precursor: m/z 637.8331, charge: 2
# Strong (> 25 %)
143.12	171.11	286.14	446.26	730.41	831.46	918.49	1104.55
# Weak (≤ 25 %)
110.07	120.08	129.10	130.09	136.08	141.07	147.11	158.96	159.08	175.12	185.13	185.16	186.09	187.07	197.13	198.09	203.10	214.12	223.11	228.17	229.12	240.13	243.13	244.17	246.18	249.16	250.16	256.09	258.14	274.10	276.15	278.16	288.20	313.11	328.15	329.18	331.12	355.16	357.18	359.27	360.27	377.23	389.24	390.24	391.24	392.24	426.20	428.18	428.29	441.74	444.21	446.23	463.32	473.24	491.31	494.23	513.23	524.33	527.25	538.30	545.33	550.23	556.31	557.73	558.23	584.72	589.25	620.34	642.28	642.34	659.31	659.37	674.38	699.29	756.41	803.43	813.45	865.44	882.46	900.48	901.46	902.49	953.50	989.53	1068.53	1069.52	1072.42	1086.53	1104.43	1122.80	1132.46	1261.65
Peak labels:
mz,ion
147.11,y1
276.15,y2
389.24,y3
446.26,y4
545.33,y5
659.37,y6
730.41,y7
831.46,y8
918.49,y9
989.53,y10
1104.55,y11
171.11,b2
286.14,b3
357.18,b4
444.21,b5
129.10,y1-H2O
130.09,y1-NH3
642.34,y6-NH3
813.45,y8-H2O
900.48,y9-H2O
901.46,y9-NH3
1086.53,y11-H2O
426.20,b5-H2O
527.25,b6-H2O
143.12,a2
258.14,a3
329.18,a4
141.07,int AS-H2O
159.08,int AS
186.09,int AN
187.07,int DA
214.12,int NV
229.12,int ID
243.13,int IE
256.09,int DAS-H2O
274.10,int DAS
Proposed peptide: GIDASTANVGIEK
Probability: 0.99
Modifications: none
Share of listed intensity explained: 72%
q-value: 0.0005
Protein match: 7,8-dihydro-6-hydroxymethylpterin dimethyltransferase (NCAV_1734, A0A2K5ATD6)
Protein positions: 80-92
Protein's organism: Candidatus Nitrosocaldus
Neutral mass: 1273.652 Da
Order not shown by the fragments: G1-I2

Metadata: Organism: Candidatus Nitrosocaldus cavascurensis. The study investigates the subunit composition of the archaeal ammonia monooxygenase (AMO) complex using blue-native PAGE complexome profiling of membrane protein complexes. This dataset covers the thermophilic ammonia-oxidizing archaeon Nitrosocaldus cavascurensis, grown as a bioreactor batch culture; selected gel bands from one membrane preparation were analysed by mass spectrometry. Experimental condition: material: cell membrane fraction; medium: freshwater medium with 1 mM ammonium chloride and 1 mM pyruvate; setting: bioreactor batch culture at 68 °C, pH 7.0; extract: n-dodecyl-beta-D-maltoside solubilized membrane proteins, blue-native PAGE gel bands. Protease for the digest: trypsin. Source instrument: Q Exactive HF. Charge deconvolution was applied to those fragments whose charge was readable.